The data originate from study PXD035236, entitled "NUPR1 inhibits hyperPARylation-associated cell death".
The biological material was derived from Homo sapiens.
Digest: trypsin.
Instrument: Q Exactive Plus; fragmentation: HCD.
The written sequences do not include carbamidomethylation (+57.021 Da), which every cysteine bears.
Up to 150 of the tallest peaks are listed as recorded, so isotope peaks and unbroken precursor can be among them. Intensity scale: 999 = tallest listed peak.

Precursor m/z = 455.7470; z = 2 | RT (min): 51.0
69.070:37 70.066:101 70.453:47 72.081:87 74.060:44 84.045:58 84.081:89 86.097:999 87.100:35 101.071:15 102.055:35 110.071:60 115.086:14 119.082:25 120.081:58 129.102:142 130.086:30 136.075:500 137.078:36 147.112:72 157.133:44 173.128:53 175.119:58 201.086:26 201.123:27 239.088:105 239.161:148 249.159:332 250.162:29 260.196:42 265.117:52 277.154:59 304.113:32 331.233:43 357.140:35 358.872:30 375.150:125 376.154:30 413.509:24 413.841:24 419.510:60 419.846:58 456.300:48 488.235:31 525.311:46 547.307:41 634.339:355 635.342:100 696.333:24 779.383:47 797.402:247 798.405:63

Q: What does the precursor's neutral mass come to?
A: 909.479 Da, i.e. (m/z − 1.00728) × 2.

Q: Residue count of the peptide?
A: The peptide has 8 residues.

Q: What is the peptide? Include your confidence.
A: {"IYSSEAIK": "confident"}

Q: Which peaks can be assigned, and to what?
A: Imm-E-H2O 84.045; Imm-K-NH3 84.081; Imm-L/I 86.097; Imm-L/I isotope 87.100; Imm-E 102.055; y1-H2O+ 129.102; y1-NH3+ 130.086; Imm-Y 136.075; Imm-Y isotope 137.078; y1+ 147.112; internal EA 201.086; a2+ 249.159; a2+ isotope 250.162; y2+ 260.196; b2+ 277.154; internal SSE 304.113; y3+ 331.233; internal SSEA 375.150; internal SSEA isotope 376.154; y5+ 547.307; y6+ 634.339; y6+ isotope 635.342; y7-H2O+ 779.383; y7+ 797.402; y7+ isotope 798.405

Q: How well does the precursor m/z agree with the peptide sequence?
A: Referenced to the computed m/z of 455.7477, the error is -1.4 ppm.

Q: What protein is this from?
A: Unconventional myosin-VI (MYO6, Q9UM54), residues 106 to 113.

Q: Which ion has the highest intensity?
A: The peak at m/z 86.097 is the ion Imm-L/I, which here means the immonium ion of leucine or isoleucine.